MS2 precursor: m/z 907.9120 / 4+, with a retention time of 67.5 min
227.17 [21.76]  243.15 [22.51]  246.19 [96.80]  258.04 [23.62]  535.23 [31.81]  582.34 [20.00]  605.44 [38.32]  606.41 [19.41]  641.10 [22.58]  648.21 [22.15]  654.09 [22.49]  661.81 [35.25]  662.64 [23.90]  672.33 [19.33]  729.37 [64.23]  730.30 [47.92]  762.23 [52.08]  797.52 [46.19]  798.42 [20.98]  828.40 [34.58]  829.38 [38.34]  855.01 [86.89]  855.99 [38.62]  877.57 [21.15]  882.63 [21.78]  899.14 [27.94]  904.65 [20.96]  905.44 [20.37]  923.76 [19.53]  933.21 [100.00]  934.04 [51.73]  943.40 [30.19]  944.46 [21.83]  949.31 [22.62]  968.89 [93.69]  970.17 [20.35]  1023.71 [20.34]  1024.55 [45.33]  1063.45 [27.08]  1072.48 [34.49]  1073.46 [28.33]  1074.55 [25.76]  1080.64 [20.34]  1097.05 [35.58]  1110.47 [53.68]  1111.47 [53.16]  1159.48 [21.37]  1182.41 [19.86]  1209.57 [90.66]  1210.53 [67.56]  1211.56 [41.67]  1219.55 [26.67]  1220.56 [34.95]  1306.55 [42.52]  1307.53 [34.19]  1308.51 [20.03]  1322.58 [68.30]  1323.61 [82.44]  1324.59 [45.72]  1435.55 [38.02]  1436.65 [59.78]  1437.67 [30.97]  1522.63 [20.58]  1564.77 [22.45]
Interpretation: FLNEHPGGEEVLLEQ[Deamidated]AGVDASESFEDVGHSSDAR
Chance of being right: 30%
Runners-up: FLNEHPGGEEVLLEQAGVDASESFEDVGHSSDAR selected as M+1 [15%]
The 1 Da shift has two readings: isotope or deamidation.
Observed mass: 3627.619 Da
Marked peaks under the best match: 243.15 b2-H2O, 246.19 y2, 535.23 y5, 605.44 b11(2+), 661.81 b12(2+), 672.33 y6, 729.37 y7, 797.52 y15(2+), 828.40 y8, 855.01 y16(2+), 904.65 y17(2+), 933.21 y18(2+), 943.40 y9, 944.46 y9 M+1, 968.89 y19(2+), 1072.48 y10, 1073.46 y10 M+1, 1110.47 b10, 1209.57 b11, 1219.55 y11, 1306.55 y12, 1307.53 y12 M+1, 1322.58 b12, 1435.55 y13, 1522.63 y14, 1564.77 b14

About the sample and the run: The sample material stems from Homo sapiens. Recorded for this sample: material: skeletal muscle biopsy; clinical group: healthy (no neuromuscular disorder); extract: whole tissue protein lysate, tryptic digest. Cleaved with trypsin. Instrument = Orbitrap Fusion Lumos; fragmentation = HCD. Fragment masses are of low resolution, good to about 0.5 m/z.